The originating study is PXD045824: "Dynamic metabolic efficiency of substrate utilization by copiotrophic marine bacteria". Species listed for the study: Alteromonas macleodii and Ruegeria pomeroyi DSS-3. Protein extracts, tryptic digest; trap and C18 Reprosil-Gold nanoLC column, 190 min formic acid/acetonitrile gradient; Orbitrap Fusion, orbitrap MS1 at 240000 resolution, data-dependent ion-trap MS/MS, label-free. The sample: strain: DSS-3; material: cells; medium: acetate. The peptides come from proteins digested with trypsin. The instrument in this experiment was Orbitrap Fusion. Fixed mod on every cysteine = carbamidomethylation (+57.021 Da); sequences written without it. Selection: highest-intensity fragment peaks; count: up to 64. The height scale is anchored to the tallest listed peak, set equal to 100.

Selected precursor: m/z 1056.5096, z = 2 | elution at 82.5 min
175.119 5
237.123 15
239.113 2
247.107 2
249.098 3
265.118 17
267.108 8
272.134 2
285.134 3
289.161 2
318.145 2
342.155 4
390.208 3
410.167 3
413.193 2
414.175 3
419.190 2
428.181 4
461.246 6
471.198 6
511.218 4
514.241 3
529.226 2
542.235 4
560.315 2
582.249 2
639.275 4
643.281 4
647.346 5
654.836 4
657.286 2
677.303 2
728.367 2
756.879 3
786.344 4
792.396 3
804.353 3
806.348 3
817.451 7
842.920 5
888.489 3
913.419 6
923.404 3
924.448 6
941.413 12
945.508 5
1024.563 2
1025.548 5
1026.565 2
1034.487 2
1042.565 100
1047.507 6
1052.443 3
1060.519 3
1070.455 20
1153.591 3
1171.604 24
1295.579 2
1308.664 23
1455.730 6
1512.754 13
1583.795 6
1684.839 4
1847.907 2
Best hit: TYYTAGFHEPGAGLSVATNR 0.99
Modified residues: none; Cleavages seen: 17 of 19; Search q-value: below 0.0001; Source protein: Bacterial extracellular solute-binding protein, family 7 (SPO2573, Q5LQB9)
Peaks accounted for:
ion	m/z
y(1)	175.119
a(2)	237.123
int. HE-CO	239.113
b(2)-H2O	247.107
int. HE-H2O	249.098
b(2)	265.118
int. HE	267.108
y(2)-NH3	272.134
int. FH	285.134
y(2)	289.161
int. GFH	342.155
y(3)	390.208
b(3)-H2O	410.167
int. AGFH	413.193
int. FHE	414.175
b(3)	428.181
y(4)	461.246
int. GFHE	471.198
b(4)-H2O	511.218
b(4)	529.226
y(5)	560.315
b(5)-H2O	582.249
b(6)-H2O	639.275
y(6)	647.346
y(13)^2+	654.836
b(6)	657.286
y(14)^2+	728.367
y(15)^2+	756.879
b(7)-H2O	786.344
y(16)^2+	792.396
b(7)	804.353
y(8)	817.451
y(17)^2+	842.920
y(9)	888.489
a(8)	913.419
b(8)-H2O	923.404
y(18)^2+	924.448
b(8)	941.413
y(10)	945.508
y(11)	1042.565
parent-H2O^2+	1047.507
b(9)-H2O	1052.443
b(9)	1070.455
y(12)-H2O	1153.591
y(12)	1171.604
y(13)	1308.664
y(14)	1455.730
y(15)	1512.754
y(16)	1583.795
y(17)	1684.839
y(18)	1847.907